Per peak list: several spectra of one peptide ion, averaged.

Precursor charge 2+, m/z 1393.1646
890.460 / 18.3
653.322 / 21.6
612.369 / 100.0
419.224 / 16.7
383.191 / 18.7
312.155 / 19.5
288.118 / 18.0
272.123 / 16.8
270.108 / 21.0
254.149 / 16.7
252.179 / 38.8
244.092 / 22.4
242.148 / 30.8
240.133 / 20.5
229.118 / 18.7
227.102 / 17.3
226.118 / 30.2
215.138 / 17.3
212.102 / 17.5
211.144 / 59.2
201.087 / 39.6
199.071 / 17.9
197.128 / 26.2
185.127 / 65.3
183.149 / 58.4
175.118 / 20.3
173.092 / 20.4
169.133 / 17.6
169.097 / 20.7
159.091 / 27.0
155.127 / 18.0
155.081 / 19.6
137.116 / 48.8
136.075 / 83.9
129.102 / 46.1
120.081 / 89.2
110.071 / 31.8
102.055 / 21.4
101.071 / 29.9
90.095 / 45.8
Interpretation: EAAESLFENLFFSEDR(+10)YDLSAVGR(+10) (confidence 90%)
Mods: a heavy SILAC label on R16 and a heavy SILAC label on R24 | Explained intensity: 41% | Protein's organism: Escherichia coli | Stretches of unproven order: E1-A2, E4-R16, Y17-D18, L19-V22
Labelled peaks: a1 102.055, immonium F 120.081, immonium Y 136.075, a2 173.092, y1 185.127, b2 201.087, y2 242.148, AES-H2O internal 270.108, b3 272.123, AES internal 288.118, y6 612.369, y8 890.460

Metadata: The sample was obtained from Escherichia coli. Spectra were acquired by HCD fragmentation.